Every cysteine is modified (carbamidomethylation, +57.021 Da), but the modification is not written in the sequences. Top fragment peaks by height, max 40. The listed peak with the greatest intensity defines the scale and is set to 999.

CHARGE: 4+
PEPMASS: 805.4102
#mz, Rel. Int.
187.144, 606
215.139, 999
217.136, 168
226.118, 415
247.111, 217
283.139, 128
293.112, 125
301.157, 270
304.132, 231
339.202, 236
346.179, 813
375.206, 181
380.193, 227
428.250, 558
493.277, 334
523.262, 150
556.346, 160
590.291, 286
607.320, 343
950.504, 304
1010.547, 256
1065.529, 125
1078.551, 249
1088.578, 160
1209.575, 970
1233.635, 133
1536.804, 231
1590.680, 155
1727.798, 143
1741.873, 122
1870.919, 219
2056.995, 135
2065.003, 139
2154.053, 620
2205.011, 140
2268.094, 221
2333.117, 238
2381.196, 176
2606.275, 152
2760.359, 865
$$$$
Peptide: TLMIPGPQLNPWEEYEEIKGEAHKPQLA (confidence 90%)
Modified residues: none
Formula: C146H224N36O44S
Calculated monoisotopic mass: 3217.6118 Da
Intensity explained: 62%
Bonds covered: 12 of 27
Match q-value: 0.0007
Annotated peaks:
187.144  a_2
215.139  b_2
226.118  int PQ
283.139  int GPQ
293.112  int EY
339.202  int PQL
346.179  b_3
380.193  int PGPQ
428.250  y_4
493.277  int PGPQL
556.346  y_5
607.320  int PGPQLN
950.504  y_9
1741.873  y_15
1870.919  y_16
2056.995  y_17
2154.053  y_18
2268.094  y_19
2606.275  y_22
2760.359  y_24

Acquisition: The sample originates from Cricetulus griseus. Conditions of this sample: strain: CHO cells; material: cells; extract: membrane fraction. Enzyme used for proteolysis: trypsin. The data come from Q Exactive HF. Note that fragments of known charge are reported as if singly charged.